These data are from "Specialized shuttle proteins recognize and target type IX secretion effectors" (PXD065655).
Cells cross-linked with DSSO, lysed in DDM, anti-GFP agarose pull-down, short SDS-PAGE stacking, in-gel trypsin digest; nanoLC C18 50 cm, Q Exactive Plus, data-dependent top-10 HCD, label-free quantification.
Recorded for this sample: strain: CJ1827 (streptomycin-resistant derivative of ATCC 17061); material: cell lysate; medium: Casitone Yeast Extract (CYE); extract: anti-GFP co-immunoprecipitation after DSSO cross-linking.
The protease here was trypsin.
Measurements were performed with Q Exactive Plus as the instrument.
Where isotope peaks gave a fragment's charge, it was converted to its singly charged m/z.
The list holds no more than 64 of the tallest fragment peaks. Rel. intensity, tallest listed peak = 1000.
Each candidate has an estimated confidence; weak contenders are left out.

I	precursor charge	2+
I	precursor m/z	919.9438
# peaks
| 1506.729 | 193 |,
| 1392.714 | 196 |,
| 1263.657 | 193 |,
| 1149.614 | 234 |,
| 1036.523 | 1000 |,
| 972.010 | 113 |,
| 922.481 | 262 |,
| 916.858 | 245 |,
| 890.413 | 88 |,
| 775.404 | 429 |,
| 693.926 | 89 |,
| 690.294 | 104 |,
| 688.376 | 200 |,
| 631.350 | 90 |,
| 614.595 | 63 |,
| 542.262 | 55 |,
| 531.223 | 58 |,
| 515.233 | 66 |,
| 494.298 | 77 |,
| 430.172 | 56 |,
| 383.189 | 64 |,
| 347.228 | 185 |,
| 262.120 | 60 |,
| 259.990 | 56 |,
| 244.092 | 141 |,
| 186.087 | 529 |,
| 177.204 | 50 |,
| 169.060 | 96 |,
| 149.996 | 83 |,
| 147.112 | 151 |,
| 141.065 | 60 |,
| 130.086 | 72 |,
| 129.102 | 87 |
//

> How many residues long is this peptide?
16 residues long.

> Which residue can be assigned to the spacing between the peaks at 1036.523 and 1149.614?
The residue matching the gap of 113.091 is leucine or isoleucine (L/I), residue mass 113.084.

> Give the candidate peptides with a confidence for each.
- ANFNENINFSGHFSLK - 99%

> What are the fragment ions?
147.112 → y_1
347.228 → y_3
494.298 → y_4
631.350 → y_5
688.376 → y_6
775.404 → y_7
922.481 → y_8
1036.523 → y_9
1149.614 → y_10
1263.657 → y_11
1392.714 → y_12
1506.729 → y_13
186.087 → b_2
690.294 → b_6
129.102 → y_1-H2O
130.086 → y_1-NH3
169.060 → b_2-NH3
430.172 → b_4-NH3
244.092 → internal-NE
262.120 → internal-NF